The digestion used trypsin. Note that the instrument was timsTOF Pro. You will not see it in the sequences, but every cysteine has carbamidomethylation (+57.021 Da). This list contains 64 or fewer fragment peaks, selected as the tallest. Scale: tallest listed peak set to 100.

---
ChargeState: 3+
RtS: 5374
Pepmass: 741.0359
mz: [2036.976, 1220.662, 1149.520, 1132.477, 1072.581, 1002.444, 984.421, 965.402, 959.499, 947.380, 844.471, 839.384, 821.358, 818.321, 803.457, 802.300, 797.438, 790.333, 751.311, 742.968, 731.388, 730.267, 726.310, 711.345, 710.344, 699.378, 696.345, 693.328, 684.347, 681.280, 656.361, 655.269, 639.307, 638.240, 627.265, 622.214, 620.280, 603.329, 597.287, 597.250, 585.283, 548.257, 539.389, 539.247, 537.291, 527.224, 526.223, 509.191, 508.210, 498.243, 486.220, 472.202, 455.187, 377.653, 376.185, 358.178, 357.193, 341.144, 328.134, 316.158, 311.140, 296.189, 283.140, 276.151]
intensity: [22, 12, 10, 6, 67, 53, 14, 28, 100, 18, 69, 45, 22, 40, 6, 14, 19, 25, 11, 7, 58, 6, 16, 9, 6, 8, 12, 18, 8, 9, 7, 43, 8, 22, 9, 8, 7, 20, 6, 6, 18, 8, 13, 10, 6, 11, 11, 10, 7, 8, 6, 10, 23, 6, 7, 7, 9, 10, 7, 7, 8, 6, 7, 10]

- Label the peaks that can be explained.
  959.499: y8 | 844.471: y7 | 1072.581: y9 | 731.388: y6 | 1002.444: b9 | 839.384: b8 | 455.187: int. PNEN | 2036.976: y17 | 603.329: y5 | 526.223: int. PNENA | 276.151: y2 | 472.202: int. DLQD | 341.144: int. PNE | 1149.520: b10 | 539.247: int. YFID | 357.193: y6-H2O++ | 639.307: b6 | 283.140: int. APN | 376.185: int. FID | 1132.477: b10-NH3 | 710.344: b7

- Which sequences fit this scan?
  LAPNENAEYFIDLQDLVEK, very strong

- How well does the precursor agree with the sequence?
  Referenced to the computed m/z of 741.0390, the error is -4.1 ppm.